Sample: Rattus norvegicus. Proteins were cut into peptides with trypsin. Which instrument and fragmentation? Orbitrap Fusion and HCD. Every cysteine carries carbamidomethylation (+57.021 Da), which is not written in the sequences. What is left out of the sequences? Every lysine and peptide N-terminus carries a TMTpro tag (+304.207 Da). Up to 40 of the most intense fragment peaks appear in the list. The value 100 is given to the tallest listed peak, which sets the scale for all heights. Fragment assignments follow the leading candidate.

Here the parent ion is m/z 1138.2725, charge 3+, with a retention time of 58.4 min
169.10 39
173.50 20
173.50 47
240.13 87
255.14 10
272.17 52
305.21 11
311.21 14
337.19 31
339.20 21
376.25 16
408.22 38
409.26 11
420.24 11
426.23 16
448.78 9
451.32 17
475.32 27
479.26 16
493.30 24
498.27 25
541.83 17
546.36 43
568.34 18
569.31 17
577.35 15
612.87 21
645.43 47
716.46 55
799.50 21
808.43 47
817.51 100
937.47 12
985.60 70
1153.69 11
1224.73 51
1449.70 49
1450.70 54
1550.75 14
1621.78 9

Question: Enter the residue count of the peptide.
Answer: 34 residues long.

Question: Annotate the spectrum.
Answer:
272.17  y2 +PR
498.27  y4 +PE
569.31  y5 +A
808.43  y8 +PAA
937.47  y9 +E
1449.70  y14
1550.75  y15 +T
1621.78  y16 +A
376.25  b1 +A
475.32  b2 +V
546.36  b3 +A
645.43  b4 +V
716.46  b5 +A
817.51  b6 +T
985.60  b8 +PA
1153.69  b10 +PA
1224.73  b11 +A
255.14  y2-NH3
799.50  b6-H2O
169.10  internal PA
240.13  internal APA
337.19  internal PAPA
339.20  internal PAAV
408.22  internal PAPAA
426.23  internal PAAVS
479.26  internal PAAPAA
305.21  whole tag
1450.70  y14 isotope

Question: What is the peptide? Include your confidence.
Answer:
1. AVAVATPAPAAPAAVSAAATPSAQEEPAAAPEPR (prob. 99%)